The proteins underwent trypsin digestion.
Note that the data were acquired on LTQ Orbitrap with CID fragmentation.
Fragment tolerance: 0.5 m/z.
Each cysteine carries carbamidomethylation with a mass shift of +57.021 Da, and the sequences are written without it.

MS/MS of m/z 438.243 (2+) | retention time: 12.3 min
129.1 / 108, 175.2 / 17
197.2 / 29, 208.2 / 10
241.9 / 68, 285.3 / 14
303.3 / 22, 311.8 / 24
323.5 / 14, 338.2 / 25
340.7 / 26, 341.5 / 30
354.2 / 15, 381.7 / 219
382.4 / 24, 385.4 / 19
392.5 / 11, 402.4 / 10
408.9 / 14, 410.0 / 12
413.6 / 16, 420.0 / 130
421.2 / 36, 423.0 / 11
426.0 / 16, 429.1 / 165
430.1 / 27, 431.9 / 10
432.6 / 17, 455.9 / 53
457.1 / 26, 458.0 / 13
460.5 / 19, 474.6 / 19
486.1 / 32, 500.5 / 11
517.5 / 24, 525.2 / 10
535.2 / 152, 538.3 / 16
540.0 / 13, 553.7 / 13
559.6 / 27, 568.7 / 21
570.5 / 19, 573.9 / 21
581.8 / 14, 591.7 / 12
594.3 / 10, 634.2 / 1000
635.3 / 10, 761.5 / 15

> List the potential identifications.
{"IKVDNMR": "99%"}

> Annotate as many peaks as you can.
y_6++ 381.7; y_3+ 420.0; y_3+ iso1 421.2; prec-H2O++ 429.1; y_4+ 535.2; y_5+ 634.2; y_5+ iso1 635.3

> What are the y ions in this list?
y3, y4, y5 and y6.

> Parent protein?
DhaL domain-containing protein (C8U37_12628, A0A2T5IAE7), residues 313 to 319.